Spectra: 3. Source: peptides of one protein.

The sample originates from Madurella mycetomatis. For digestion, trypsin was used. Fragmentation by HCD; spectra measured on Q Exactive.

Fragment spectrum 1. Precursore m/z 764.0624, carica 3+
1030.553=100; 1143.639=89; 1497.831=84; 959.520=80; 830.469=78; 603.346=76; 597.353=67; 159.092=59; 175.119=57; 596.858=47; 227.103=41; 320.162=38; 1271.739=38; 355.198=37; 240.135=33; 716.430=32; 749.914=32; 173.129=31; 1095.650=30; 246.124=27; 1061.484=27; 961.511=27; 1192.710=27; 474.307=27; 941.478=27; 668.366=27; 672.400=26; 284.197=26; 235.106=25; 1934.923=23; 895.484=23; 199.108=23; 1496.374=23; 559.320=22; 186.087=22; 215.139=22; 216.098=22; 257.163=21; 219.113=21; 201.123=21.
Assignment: VGYASWEPEKLAENIETVVR
Certainty: 0.99
Other contenders: none
Annotation:
* 175.119 = y1
* 474.307 = y4
* 603.346 = y5
* 716.430 = y6
* 830.469 = y7
* 959.520 = y8
* 1030.553 = y9
* 1143.639 = y10
* 1271.739 = y11
* 1497.831 = y13
* 320.162 = b3
* 257.163 = y2-NH3
* 941.478 = y16-H2O²⁺
* 173.129 = int TV-CO
* 199.108 = int EP-CO
* 201.123 = int TV
* 227.103 = int EP
* 235.106 = int YA
* 355.198 = int PEK
* 668.366 = int PEKLAE
* 159.092 = imm(W)

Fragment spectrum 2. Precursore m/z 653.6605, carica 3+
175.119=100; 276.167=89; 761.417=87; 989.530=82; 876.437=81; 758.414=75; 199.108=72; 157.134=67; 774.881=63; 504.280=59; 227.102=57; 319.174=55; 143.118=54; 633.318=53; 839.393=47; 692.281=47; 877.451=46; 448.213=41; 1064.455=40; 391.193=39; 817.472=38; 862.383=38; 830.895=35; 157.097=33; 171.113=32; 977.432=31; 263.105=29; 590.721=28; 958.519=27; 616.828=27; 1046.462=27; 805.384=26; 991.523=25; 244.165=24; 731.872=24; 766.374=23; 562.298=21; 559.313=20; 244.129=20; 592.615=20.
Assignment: ALPESNDDKLDKEISER
Certainty: 0.99
Other contenders: none
Annotation:
* 175.119 = y1
* 391.193 = y3
* 504.280 = y4
* 633.318 = y5
* 761.417 = y6
* 876.437 = y7
* 989.530 = y8
* 559.313 = y9²⁺
* 616.828 = y10²⁺
* 774.881 = y13²⁺
* 839.393 = y14²⁺
* 244.129 = y4-NH3²⁺
* 766.374 = y13-NH3²⁺
* 830.895 = y14-NH3²⁺
* 157.134 = a2
* 199.108 = int PE-CO
* 227.102 = int PE

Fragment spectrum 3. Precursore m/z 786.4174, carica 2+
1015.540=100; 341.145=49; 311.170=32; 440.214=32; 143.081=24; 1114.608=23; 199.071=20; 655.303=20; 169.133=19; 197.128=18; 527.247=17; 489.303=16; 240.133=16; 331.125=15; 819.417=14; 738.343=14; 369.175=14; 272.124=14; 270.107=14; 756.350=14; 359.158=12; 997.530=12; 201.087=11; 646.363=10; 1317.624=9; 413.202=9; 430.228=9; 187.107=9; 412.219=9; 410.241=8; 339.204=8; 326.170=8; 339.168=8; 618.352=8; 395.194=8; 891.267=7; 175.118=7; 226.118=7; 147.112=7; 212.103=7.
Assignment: AAESVVPVNSEQTLK
Certainty: 0.99
Other contenders: none
Annotation:
* 147.112 = y1
* 489.303 = y4
* 819.417 = y7
* 1015.540 = y9
* 1114.608 = y10
* 143.081 = b2
* 272.124 = b3
* 359.158 = b4
* 997.530 = y9-H2O
* 341.145 = b4-H2O
* 440.214 = b5-H2O
* 169.133 = int VP-CO
* 187.107 = int SV
* 197.128 = int VP
* 201.087 = int AE
* 311.170 = int PVN
* 331.125 = int NSE
* 410.241 = int VPVN
* 527.247 = int PVNSE
* 655.303 = int PVNSEQ

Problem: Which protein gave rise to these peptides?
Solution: Ribosomal L1 domain-containing protein 1 (MMYC01_203794, A0A175W9W0).

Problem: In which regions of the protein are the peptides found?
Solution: AAESVVPVNSEQTLK (10-24), VGYASWEPEKLAENIETVVR (244-263), ALPESNDDKLDKEISER (362-378).

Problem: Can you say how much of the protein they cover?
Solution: 52/395 residues (13%).